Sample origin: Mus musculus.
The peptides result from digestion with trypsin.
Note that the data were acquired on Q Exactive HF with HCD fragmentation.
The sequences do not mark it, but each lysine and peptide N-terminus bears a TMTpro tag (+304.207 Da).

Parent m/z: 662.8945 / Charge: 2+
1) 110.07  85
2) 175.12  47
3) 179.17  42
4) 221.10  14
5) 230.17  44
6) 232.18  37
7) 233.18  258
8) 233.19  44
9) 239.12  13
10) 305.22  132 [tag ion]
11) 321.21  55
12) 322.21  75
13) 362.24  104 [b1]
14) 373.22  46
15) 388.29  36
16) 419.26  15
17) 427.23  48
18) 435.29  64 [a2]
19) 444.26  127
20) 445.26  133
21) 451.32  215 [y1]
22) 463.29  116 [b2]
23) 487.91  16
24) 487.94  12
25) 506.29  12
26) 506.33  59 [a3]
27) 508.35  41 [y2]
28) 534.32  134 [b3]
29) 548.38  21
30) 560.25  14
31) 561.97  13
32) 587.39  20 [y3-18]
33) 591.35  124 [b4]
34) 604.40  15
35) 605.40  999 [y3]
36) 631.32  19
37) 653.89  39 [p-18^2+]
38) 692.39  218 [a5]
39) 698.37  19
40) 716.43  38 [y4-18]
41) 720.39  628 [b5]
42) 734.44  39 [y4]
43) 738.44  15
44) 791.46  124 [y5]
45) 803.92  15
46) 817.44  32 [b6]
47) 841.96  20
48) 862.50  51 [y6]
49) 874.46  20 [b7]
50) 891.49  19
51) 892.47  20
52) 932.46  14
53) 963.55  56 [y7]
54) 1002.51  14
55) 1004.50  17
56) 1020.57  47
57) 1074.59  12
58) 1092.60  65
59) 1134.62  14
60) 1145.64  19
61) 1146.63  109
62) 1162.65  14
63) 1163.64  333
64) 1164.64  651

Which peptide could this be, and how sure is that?
GTAGEPGK [near certain, 99%]

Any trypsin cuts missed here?
Missed cleavages: none.

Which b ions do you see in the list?
b1, b2, b3, b4, b5, b6 and b7.

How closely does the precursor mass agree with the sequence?
m/z calculated: 662.8895. Resulting error: +7.6 ppm.

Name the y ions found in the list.
y1, y2, y3, y4, y5, y6 and y7.